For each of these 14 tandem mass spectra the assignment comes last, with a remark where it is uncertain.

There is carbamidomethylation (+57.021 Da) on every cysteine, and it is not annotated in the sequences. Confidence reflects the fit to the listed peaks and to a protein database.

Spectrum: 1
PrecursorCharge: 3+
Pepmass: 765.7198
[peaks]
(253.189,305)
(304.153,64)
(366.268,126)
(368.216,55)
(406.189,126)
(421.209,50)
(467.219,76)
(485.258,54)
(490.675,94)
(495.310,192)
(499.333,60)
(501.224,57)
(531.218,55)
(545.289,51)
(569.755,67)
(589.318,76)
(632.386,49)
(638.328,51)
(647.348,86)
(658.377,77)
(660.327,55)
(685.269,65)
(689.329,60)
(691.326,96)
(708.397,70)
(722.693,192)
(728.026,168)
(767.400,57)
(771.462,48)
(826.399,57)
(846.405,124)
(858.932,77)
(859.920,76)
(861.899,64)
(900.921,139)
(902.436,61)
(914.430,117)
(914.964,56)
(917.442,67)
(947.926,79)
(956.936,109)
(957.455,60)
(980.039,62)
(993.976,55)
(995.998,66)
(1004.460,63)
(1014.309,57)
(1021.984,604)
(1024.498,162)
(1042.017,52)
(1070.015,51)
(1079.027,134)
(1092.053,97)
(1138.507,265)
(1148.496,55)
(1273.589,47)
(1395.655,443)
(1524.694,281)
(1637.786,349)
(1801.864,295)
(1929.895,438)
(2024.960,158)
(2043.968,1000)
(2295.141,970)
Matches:
1. (+26)-LLLEYLEEKYEEHLYER: likely, 75%
Peaks accounted for:
m/z 467.219: y3 +YER
m/z 846.405: y6 +EHL
m/z 1138.507: y8 +YE
m/z 569.755: y8^2
m/z 1395.655: y10 +EK
m/z 1524.694: y11 +E
m/z 1637.786: y12 +L
m/z 900.921: y13^2 +Y
m/z 1929.895: y14 +E
m/z 1021.984: y15^2 +L
m/z 253.189: b2 +(+26)-LL
m/z 366.268: b3 +L
m/z 495.310: b4 +E
m/z 658.377: b5 +Y
m/z 771.462: b6 +L
m/z 914.964: b14^2
m/z 957.455: y7-H2O
m/z 689.329: y10-H2O^2
m/z 956.936: y14-NH3^2
m/z 2024.960: y15-H2O
m/z 1070.015: y16-NH3^2
m/z 2295.141: precursor

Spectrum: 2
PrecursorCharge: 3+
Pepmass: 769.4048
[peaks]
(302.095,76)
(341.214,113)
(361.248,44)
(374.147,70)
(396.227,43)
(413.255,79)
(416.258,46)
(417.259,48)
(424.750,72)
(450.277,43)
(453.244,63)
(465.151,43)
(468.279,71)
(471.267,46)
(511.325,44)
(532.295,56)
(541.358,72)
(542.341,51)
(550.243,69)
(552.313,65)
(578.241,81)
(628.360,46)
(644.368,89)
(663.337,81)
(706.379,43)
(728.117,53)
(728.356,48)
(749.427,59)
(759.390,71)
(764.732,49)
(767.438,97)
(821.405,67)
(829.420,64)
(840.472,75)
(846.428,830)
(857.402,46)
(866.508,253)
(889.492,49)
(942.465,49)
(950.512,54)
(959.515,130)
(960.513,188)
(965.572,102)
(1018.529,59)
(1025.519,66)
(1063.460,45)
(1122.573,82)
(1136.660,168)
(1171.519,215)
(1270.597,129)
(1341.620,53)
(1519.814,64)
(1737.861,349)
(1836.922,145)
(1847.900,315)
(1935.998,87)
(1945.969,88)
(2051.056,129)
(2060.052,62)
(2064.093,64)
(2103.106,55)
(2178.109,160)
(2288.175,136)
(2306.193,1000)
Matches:
1. KQNVVPTVVAVGGDVDMDVLTK with a sodium ion in place of a proton (+21.982 Da) (unlocalised): very likely, 90%
Peaks accounted for:
m/z 361.248: y3 +LTK
m/z 706.379: y6 +MDV
m/z 821.405: y7 +D
m/z 1171.519: y11
m/z 1270.597: y12 +V
m/z 1341.620: y13 +A
m/z 1737.861: y17
m/z 1836.922: y18 +V
m/z 1935.998: y19 +V
m/z 1025.519: y20^2 +N
m/z 2178.109: y21 +Q
m/z 767.438: b7
m/z 866.508: b8 +V
m/z 965.572: b9 +V
m/z 1945.969: b19
m/z 959.515: y19-H2O^2
m/z 453.244: b4-NH3
m/z 552.313: b5-NH3
m/z 749.427: b7-H2O
m/z 424.750: b8-H2O^2
m/z 2306.193: precursor
m/z 468.279: PTVVA internal

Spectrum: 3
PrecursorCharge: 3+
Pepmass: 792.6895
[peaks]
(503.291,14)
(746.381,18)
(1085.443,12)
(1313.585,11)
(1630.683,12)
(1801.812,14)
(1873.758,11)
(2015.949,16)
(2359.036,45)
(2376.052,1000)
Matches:
1. NNYATMRPDSTEIDQDTINR, carrying a sodium ion in place of a proton (+21.982 Da) at an undetermined site: toss-up, 40%
Peaks accounted for:
m/z 503.291: y4
m/z 746.381: y6 +QD
m/z 1085.443: b9
m/z 1630.683: b14
m/z 1873.758: b16 +QD
m/z 2376.052: precursor

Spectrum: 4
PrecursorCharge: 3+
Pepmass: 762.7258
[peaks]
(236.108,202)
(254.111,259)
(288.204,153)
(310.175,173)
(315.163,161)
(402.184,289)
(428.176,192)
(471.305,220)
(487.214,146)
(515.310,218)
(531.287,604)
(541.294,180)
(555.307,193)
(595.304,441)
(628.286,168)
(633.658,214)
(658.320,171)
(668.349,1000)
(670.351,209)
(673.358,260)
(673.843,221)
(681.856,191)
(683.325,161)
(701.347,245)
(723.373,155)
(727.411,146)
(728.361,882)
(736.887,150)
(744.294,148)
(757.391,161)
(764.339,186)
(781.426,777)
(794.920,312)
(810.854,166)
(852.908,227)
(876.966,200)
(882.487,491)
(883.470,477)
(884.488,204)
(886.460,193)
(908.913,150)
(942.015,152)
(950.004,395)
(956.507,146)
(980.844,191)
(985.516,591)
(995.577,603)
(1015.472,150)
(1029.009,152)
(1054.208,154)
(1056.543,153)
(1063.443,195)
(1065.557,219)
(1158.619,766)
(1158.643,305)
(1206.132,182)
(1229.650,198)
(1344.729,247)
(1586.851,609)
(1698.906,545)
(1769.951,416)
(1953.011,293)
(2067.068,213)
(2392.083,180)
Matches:
1. GTGTAEALLQN(deam)AYLTIHNELR: toss-up, 60%
2. GTGTAEALLQ(deam)NAYLTIHNELR: long shot, 35%
These differ only in where the modification sits.
Peaks accounted for for the first candidate:
m/z 288.204: y2 +LR
m/z 531.287: y4 +NE
m/z 668.349: y5 +H
m/z 781.426: y6 +I
m/z 882.487: y7 +T
m/z 995.577: y8 +L
m/z 1158.619: y9 +Y
m/z 1229.650: y10 +A
m/z 736.887: y12^2 +QN(deam)
m/z 1698.906: y14 +LL
m/z 1769.951: y15 +A
m/z 950.004: y16^2 +E
m/z 985.516: y17^2 +A
m/z 701.347: b8
m/z 1056.543: b20^2
m/z 728.361: y12-NH3^2
m/z 876.966: y15-NH3^2
m/z 1953.011: y17-NH3
m/z 683.325: b8-H2O

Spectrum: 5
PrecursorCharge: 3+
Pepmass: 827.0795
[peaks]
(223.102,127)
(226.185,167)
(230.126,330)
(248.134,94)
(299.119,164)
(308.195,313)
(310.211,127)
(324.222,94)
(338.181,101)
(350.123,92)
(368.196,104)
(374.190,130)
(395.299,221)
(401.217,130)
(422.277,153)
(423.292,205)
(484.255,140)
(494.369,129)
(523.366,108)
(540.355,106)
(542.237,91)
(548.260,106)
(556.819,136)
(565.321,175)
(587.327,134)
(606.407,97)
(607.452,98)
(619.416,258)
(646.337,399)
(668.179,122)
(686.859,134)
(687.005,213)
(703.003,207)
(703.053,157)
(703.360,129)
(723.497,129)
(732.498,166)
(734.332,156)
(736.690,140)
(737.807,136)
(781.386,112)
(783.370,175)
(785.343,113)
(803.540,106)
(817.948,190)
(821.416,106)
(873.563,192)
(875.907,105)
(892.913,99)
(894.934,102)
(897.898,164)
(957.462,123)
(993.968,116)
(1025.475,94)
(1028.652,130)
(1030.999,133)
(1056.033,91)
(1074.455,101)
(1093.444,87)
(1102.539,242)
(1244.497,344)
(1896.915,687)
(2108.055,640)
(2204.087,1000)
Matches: none found

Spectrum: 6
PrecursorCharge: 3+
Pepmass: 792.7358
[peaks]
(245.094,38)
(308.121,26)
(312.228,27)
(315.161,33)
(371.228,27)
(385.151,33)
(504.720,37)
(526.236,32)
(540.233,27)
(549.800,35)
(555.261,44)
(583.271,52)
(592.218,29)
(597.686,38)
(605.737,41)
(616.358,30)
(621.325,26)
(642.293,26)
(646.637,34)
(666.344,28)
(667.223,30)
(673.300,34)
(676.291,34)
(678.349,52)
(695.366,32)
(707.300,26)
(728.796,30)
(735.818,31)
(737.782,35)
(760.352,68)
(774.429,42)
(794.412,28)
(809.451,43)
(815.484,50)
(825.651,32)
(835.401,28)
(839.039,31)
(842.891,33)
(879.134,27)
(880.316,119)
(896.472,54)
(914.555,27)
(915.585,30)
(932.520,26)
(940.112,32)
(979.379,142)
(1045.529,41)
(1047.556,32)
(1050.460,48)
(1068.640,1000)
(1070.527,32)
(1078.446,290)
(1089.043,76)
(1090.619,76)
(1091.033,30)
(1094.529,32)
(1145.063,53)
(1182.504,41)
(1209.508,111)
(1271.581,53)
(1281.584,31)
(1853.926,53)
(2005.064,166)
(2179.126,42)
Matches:
1. AQGDPMEEVVMVPGVQNSLLLK plus a sodium ion in place of a proton (+21.982 Da), site not determined: toss-up, 40%
Peaks accounted for:
m/z 815.484: y7
m/z 914.555: y8 +V
m/z 1068.640: y10 +PG
m/z 2005.064: y18
m/z 1089.043: y20^2 +GD
m/z 880.316: b8
m/z 979.379: b9 +V
m/z 1078.446: b10 +V
m/z 1209.508: b11 +M
m/z 707.300: PME(na)EVV internal

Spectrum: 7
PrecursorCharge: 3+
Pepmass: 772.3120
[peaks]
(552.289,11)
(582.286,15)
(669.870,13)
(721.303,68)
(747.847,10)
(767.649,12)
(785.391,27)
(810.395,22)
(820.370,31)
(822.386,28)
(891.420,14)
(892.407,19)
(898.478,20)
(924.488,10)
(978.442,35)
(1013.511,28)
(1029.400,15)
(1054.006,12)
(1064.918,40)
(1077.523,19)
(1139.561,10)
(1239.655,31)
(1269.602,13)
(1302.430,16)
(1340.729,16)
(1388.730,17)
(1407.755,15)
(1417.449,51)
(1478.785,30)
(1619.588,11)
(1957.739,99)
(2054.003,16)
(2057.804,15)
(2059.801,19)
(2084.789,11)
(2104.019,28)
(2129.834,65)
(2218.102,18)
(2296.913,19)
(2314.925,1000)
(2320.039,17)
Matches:
1. SVATPEGECSMDDLSFYVNR with a calcium ion in place of two protons (+37.947 Da) (unlocalised): toss-up, 40%
Peaks accounted for:
m/z 785.391: y6
m/z 898.478: y7 +L
m/z 1013.511: y8 +D
m/z 2057.804: y17
m/z 1029.400: y17^2
m/z 1064.918: y18^2 +A
m/z 1302.430: b12
m/z 1417.449: b13 +D
m/z 2314.925: precursor

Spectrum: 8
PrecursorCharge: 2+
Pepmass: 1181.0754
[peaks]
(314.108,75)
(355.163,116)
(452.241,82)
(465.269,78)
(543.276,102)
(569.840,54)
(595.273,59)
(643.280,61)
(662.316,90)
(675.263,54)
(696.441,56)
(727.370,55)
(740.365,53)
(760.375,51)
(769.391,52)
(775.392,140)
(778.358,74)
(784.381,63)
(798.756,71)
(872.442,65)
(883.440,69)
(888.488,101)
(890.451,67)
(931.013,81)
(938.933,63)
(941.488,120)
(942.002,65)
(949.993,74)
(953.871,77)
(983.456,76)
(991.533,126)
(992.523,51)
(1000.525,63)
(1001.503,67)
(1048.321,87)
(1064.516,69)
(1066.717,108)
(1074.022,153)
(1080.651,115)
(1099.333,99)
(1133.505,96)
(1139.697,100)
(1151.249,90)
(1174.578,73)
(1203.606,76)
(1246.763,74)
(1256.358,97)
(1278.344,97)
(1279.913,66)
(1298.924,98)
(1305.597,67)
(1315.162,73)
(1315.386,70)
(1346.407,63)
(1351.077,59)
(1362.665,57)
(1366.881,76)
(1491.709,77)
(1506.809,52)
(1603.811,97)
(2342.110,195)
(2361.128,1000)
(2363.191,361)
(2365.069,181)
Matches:
1. DVASLGSQLQDTQ(deam)ELLQEETR: likely, 70%
2. DVASLGSQLQ(deam)DTQELLQEETR: long shot, 10%
These differ only in where the modification sits.
Peaks accounted for for the first candidate:
m/z 662.316: y5
m/z 775.392: y6 +L
m/z 888.488: y7 +L
m/z 1362.665: y11
m/z 1603.811: y13 +LQ
m/z 1074.022: y19^2
m/z 543.276: b6
m/z 355.163: b4-H2O
m/z 740.365: b8-H2O

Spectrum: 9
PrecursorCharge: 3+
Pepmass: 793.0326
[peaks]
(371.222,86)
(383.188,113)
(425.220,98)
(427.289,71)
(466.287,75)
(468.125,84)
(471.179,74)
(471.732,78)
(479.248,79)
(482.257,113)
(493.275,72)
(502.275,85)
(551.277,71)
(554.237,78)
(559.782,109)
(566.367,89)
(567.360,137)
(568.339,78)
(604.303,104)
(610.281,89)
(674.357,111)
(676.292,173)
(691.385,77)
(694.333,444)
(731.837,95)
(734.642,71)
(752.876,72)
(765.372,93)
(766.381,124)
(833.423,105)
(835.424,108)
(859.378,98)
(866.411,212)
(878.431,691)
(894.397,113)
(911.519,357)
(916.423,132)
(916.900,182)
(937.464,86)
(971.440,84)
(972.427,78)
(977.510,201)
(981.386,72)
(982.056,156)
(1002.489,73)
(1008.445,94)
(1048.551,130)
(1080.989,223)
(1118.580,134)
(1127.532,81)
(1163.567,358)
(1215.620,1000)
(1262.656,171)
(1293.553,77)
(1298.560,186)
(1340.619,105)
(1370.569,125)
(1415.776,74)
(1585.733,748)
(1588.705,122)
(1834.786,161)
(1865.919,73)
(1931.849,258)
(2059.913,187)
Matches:
1. AFVEVNEEGTEAAAATAGMMTVR with a sodium ion in place of a proton (+21.982 Da) (unlocalised): toss-up, 40%
Peaks accounted for:
m/z 694.333: y6
m/z 765.372: y7 +A
m/z 383.188: y7^2
m/z 866.411: y8 +T
m/z 937.464: y9 +A
m/z 1588.705: y16
m/z 859.378: y17^2 +E
m/z 2059.913: y20 +EVN
m/z 1298.560: b12

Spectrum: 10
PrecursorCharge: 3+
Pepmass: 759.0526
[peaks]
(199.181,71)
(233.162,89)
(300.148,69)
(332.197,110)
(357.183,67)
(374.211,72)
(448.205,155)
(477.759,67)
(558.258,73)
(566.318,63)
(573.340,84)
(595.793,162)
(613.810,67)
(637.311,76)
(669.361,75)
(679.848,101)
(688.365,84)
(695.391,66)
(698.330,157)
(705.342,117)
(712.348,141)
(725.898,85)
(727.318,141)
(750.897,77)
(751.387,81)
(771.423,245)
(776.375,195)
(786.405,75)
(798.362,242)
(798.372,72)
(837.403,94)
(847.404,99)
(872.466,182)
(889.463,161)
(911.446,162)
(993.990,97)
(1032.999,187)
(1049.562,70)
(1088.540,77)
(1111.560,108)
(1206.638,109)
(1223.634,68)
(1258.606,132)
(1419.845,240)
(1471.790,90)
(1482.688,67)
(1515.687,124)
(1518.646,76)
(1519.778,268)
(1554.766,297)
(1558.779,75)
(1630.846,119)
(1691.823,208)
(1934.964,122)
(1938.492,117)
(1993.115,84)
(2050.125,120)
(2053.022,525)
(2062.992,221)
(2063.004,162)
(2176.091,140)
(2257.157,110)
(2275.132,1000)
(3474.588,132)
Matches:
1. VLEELHKAEDSLLAADETAAK, carrying a sodium ion in place of a proton (+21.982 Da) at an undetermined site: very likely, 90%
Peaks accounted for:
m/z 727.318: y7
m/z 798.362: y8 +A
m/z 911.446: y9 +L
m/z 1111.560: y11 +SL
m/z 1554.766: y15
m/z 1691.823: y16 +H
m/z 2062.992: y19 +EEL
m/z 2176.091: y20 +L
m/z 1088.540: y20^2
m/z 1049.562: b9
m/z 993.990: b18^2
m/z 837.403: y16-H2O^2
m/z 566.318: b5-H2O
m/z 2275.132: precursor

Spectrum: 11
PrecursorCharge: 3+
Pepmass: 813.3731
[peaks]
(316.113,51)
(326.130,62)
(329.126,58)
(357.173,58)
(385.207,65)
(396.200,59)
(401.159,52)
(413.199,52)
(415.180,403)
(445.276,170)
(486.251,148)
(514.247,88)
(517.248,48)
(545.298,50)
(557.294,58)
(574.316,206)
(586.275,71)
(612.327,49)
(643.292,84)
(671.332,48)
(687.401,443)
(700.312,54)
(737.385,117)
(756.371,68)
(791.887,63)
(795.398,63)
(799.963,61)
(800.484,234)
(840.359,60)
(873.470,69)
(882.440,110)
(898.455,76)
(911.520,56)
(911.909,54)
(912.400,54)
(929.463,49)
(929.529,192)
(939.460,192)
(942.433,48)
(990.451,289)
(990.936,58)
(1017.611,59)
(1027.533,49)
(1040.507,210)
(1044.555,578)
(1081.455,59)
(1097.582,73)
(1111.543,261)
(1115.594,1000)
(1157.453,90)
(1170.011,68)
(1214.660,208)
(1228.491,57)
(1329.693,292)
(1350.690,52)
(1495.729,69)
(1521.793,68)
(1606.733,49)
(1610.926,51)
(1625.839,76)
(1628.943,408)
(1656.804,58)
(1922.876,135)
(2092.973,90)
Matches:
1. VSCLGVTDDGMAVATGSWDSFLK + a sodium ion in place of a proton (+21.982 Da) (site open): very likely, 90%
Peaks accounted for:
m/z 795.398: y6
m/z 882.440: y7 +S
m/z 939.460: y8 +G
m/z 1040.507: y9 +T
m/z 1111.543: y10 +A
m/z 1606.733: y15
m/z 911.909: y17^2 +TD
m/z 1170.011: y22^2
m/z 517.248: b5
m/z 1157.453: b11
m/z 1228.491: b12 +A
m/z 329.126: b3-H2O

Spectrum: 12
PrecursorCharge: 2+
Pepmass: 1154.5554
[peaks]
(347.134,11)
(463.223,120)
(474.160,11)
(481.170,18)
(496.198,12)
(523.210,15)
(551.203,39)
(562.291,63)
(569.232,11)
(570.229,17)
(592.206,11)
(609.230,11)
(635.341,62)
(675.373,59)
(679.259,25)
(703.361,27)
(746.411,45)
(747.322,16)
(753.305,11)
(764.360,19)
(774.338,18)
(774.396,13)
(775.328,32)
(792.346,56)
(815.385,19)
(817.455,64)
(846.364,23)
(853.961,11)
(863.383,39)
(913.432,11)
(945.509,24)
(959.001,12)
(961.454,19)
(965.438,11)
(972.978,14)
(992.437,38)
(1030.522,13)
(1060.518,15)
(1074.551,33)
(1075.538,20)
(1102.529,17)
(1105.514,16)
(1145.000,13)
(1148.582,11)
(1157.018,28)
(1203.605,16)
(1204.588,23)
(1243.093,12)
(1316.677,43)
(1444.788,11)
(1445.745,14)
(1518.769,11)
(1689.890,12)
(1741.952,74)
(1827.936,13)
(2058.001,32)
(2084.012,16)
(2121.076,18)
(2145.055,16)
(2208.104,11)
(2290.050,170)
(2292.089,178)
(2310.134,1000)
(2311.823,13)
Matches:
1. YSNN(deam)GAALAELEEQAALVGSGSR: very likely, 95%
Peaks accounted for:
m/z 463.223: y5
m/z 562.291: y6 +V
m/z 675.373: y7 +L
m/z 746.411: y8 +A
m/z 817.455: y9 +A
m/z 945.509: y10 +Q
m/z 1074.551: y11 +E
m/z 1203.605: y12 +E
m/z 1316.677: y13 +L
m/z 1445.745: y14 +E
m/z 2058.001: y21
m/z 2145.055: y22 +S
m/z 679.259: b7
m/z 792.346: b8 +L
m/z 863.383: b9 +A
m/z 992.437: b10 +E
m/z 1105.514: b11 +L
m/z 347.134: b3-H2O
m/z 774.338: b8-H2O
m/z 775.328: b8-NH3
m/z 846.364: b9-NH3
m/z 764.360: a8

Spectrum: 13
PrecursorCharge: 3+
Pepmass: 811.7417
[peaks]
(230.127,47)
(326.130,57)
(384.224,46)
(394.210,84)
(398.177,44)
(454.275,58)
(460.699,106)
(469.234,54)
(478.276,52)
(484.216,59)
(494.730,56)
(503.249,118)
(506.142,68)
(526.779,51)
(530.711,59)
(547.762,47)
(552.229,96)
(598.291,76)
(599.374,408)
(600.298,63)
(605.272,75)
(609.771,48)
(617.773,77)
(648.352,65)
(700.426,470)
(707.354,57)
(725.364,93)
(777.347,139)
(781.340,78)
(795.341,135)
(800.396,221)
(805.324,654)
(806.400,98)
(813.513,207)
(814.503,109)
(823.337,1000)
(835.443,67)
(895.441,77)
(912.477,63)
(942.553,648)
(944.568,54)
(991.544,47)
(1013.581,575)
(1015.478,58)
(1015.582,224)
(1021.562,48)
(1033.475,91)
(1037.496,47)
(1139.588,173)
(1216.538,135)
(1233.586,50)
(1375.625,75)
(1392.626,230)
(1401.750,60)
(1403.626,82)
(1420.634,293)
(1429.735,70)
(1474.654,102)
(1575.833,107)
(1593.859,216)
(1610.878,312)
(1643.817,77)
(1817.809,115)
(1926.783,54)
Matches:
1. ERS(ph)EQIPLSNWAELTPELLK: very likely, 95%
Peaks accounted for:
m/z 599.374: y5
m/z 700.426: y6 +T
m/z 813.513: y7 +L
m/z 942.553: y8 +E
m/z 1013.581: y9 +A
m/z 1610.878: y14
m/z 823.337: b6
m/z 460.699: b7^2 +P
m/z 1033.475: b8 +L
m/z 617.773: b10^2 +SN
m/z 1420.634: b11 +W
m/z 648.352: y11-H2O^2
m/z 1593.859: y14-NH3
m/z 484.216: b4-H3PO4
m/z 725.364: b6-H3PO4
m/z 805.324: b6-H2O
m/z 1015.478: b8-H2O
m/z 1216.538: b10-H2O
m/z 1403.626: b11-NH3
m/z 1474.654: b12-NH3
m/z 1817.809: b15-NH3
m/z 795.341: a6
m/z 1392.626: a11

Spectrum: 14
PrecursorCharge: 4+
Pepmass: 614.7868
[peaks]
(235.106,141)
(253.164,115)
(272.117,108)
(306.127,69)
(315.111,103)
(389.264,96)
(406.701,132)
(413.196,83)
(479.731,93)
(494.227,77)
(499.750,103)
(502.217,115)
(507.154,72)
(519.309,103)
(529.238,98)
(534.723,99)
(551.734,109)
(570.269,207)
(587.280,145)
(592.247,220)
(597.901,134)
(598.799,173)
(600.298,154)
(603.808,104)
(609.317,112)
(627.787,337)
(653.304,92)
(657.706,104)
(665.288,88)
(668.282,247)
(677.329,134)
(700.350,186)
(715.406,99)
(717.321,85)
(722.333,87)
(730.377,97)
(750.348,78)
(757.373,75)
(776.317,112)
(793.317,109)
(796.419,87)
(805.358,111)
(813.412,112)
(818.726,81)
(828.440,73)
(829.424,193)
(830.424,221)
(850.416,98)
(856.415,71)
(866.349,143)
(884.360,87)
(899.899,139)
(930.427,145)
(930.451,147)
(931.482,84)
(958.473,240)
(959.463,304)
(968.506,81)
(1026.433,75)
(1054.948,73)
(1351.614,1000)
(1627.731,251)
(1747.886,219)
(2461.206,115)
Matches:
1. LRFPAEDEFPDLSSHN(deam)NHMAK: likely, 80%
2. LRFPAEDEFPDLSSHNN(deam)HMAK: long shot, 5%
These differ only in where the modification sits.
Peaks accounted for for the first candidate:
m/z 600.298: y5
m/z 1026.433: y9
m/z 570.269: y10^2 +L
m/z 627.787: y11^2 +D
m/z 1351.614: y12 +P
m/z 1627.731: y14 +EF
m/z 829.424: b7
m/z 958.473: b8 +E
m/z 479.731: b8^2
m/z 805.358: y14-H2O^2
m/z 253.164: b2-NH3
m/z 406.701: b7-NH3^2
m/z 389.264: a3

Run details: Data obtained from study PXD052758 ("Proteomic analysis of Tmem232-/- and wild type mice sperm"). Taxon: Mus musculus. Sperm lysed in 8 M urea with protease inhibitors, sonicated, BCA-quantified, trypsin-digested, TMT-labelled; UPLC coupled to timsTOF Pro; MaxQuant search against UniProt mouse. Peptides were produced with trypsin as the protease. Recorded on timsTOF Pro. Processing: isotope clusters collapsed and converted to charge 1; other peaks left as measured.